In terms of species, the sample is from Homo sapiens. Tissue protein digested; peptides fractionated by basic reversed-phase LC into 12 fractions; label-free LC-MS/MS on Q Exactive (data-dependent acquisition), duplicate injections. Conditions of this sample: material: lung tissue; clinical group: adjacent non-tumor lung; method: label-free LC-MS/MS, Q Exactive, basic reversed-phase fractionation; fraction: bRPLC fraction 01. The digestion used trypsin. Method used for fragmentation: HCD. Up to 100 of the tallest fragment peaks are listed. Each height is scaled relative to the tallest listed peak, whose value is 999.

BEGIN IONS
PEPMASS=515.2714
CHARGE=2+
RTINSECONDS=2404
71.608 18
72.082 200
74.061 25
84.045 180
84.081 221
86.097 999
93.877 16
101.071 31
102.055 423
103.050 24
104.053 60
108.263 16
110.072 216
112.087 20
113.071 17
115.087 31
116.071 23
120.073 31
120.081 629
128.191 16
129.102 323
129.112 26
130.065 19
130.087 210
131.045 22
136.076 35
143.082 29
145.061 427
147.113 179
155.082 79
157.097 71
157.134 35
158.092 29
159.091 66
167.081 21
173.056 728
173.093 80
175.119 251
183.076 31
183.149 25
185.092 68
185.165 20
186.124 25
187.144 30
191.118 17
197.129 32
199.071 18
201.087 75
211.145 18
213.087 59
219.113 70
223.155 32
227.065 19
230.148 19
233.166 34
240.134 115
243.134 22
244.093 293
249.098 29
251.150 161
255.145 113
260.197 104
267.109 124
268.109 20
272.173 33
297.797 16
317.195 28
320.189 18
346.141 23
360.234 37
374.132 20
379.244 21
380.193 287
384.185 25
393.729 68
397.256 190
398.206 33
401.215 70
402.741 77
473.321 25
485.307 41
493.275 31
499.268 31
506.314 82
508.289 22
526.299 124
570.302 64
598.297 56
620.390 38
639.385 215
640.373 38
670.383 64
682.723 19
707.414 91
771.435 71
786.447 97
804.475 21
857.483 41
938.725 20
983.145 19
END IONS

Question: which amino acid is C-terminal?
K = lysine.

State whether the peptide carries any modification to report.
Yes, it is modified: carbamylation on the N-terminus.

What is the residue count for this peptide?
Length: 8 residues.

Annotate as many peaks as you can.
147.11 -> y1+ | 260.20 -> y2+ | 397.26 -> y3+ | 526.30 -> y4+ | 639.39 -> y5+ | 786.45 -> y6+ | 393.73 -> y6++ | 857.48 -> y7+ | 173.06 -> b1+ | 244.09 -> b2+ | 129.10 -> y1-H2O+ | 130.09 -> y1-NH3+ | 379.24 -> y3-H2O+ | 508.29 -> y4-H2O+ | 145.06 -> a1+ | 191.12 -> internal-AF-CO | 219.11 -> internal-AF | 223.16 -> internal-HL-CO | 243.13 -> internal-LE | 249.10 -> internal-EH-H2O | 251.15 -> internal-HL | 267.11 -> internal-EH | 380.19 -> internal-LEH | 493.28 -> internal-LEHL | 84.05 -> imm. E-H2O | 84.08 -> imm. K-NH3 | 86.10 -> imm. L/I | 102.06 -> imm. E | 110.07 -> imm. H | 120.08 -> imm. F

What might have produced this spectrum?
[Carbamyl]-EAFLEHLK
Confidence: 99%
Other contenders: n/a

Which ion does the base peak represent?
m/z 86.097 is identified as imm. L/I, representing the immonium ion of leucine or isoleucine.

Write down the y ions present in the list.
y1, y2, y3, y4, y5, y6 and y7.